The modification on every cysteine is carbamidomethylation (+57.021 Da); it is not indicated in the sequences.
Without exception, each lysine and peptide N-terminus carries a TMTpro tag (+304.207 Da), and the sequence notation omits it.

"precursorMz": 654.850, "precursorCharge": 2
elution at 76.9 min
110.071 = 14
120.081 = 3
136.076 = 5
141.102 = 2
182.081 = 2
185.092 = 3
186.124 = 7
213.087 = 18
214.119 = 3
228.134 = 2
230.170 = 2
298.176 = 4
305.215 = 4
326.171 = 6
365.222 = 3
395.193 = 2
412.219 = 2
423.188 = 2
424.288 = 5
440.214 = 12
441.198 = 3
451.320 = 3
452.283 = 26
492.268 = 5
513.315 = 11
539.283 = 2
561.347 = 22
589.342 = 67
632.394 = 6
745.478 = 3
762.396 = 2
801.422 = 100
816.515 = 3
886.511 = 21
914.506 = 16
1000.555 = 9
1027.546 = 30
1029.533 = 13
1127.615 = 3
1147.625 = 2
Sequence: FHPDINVY
Confidence: 0.90
Other contenders: none close
Modifications: only the fixed ones
Chemical formula: C56[13C]7H90N12[15N]2O16
Share of listed intensity explained: 76%
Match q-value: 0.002
Measured neutral mass: 1307.685 Da
Residues the ladder does not order: P3-D4, N6-V7
Fragment annotation:
801.422  b4+
589.342  b2+
452.283  b1+
561.347  a2+
886.511  a5+
213.087  PD internal
914.506  b5+
110.071  immonium H
440.214  PDIN internal
186.124  NV-CO internal
326.171  PDI internal
424.288  a1+
136.076  immonium Y
305.215  tag ion
1127.615  b7+
214.119  NV internal
120.081  immonium F
185.092  PD-CO internal
539.283  PDINV internal
228.134  IN internal
395.193  y3+
182.081  y1+

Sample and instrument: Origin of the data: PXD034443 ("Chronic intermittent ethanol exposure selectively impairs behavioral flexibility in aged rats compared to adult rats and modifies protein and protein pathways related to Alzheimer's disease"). Source species: Rattus norvegicus. Sample conditions: material: hippocampus; time: young adult (8 weeks old at start); tmt mix: ethanol gavage and water gavage rats; fraction: 1. For digestion, trypsin was used. The instrument used was Q Exactive HF.